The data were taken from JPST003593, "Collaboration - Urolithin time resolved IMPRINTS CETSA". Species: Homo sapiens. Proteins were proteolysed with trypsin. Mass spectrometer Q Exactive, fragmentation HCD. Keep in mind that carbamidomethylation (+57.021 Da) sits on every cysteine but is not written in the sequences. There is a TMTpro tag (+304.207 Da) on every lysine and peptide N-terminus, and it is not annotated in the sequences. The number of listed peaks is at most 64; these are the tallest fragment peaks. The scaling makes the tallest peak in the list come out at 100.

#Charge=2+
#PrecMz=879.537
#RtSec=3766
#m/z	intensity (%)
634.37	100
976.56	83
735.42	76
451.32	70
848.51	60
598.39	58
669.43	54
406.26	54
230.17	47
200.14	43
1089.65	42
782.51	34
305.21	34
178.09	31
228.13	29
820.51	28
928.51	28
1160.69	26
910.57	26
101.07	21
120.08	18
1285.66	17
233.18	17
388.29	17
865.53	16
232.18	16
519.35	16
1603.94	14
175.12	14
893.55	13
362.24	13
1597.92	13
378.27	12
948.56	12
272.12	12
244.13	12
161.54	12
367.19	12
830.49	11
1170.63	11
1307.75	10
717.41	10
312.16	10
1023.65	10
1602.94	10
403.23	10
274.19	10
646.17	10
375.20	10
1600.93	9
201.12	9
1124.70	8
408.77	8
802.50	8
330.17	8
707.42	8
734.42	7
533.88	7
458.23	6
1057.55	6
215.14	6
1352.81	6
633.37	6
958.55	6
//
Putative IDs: {"TLDTIQLAFK": "very high"}
Modifications: only the fixed ones; Calculated mass: 1757.0584 Da; Matched intensity: 66%; Backbone bonds with an ion: 9 of 9; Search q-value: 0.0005; Species: Homo sapiens; Neutral mass: 1757.059 Da
Assignments:
* 101.07 = imm. Q
* 120.08 = imm. F
* 215.14 = internal TI
* 305.21 = tag ion
* 312.16 = internal LDT-H2O
* 330.17 = internal LDT
* 378.27 = a1
* 406.26 = b1
* 451.32 = y1
* 458.23 = internal DTIQ
* 519.35 = b2
* 598.39 = y2
* 634.37 = b3
* 669.43 = y3
* 707.42 = a4
* 717.41 = b4-H2O
* 735.42 = b4
* 782.51 = y4
* 820.51 = a5
* 830.49 = b5-H2O
* 848.51 = b5
* 893.55 = y5-NH3
* 910.57 = y5
* 948.56 = a6
* 958.55 = b6-H2O
* 976.56 = b6
* 1023.65 = y6
* 1089.65 = b7
* 1124.70 = y7
* 1160.69 = b8
* 1307.75 = b9
* 1352.81 = y9